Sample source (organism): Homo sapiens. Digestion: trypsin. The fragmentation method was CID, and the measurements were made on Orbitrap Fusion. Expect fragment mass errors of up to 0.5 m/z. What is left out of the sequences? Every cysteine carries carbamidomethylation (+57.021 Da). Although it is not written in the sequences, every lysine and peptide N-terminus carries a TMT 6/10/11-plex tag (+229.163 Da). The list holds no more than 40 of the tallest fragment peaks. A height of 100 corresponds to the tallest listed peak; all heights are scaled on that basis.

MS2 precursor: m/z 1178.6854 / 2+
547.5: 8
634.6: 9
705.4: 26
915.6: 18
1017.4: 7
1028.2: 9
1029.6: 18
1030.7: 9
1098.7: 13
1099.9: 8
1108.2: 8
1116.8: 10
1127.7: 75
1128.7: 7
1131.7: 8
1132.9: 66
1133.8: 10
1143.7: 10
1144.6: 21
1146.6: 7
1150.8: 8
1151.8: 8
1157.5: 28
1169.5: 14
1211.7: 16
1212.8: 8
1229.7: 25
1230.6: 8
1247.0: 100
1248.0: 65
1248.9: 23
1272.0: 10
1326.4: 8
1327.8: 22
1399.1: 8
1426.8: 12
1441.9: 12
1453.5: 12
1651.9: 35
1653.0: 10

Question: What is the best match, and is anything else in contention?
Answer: FGISAPQVSIPDVNVNLK - 99%

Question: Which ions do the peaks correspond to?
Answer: 547.5 is b3, 634.6 is b4, 705.4 is b5, 915.6 is y6, 1029.6 is b8, 1116.8 is b9, 1127.7 is y8, 1128.7 is y8 M+1, 1169.5 is precursor-H2O++, 1211.7 is b10-H2O, 1212.8 is b10-H2O M+1, 1229.7 is b10, 1230.6 is b10 M+1, 1327.8 is y10, 1426.8 is y11, 1441.9 is b12, 1651.9 is y13, 1653.0 is y13 M+1

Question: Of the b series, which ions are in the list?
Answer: b3, b4, b5, b8, b9, b10 and b12.

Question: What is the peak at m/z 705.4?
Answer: Peak at m/z 705.4, assigned b5: the first 5 residues (FGISA), charge 1+.

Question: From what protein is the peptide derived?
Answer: Neuroblast differentiation-associated protein AHNAK (AHNAK, Q09666), residues 5187 to 5204.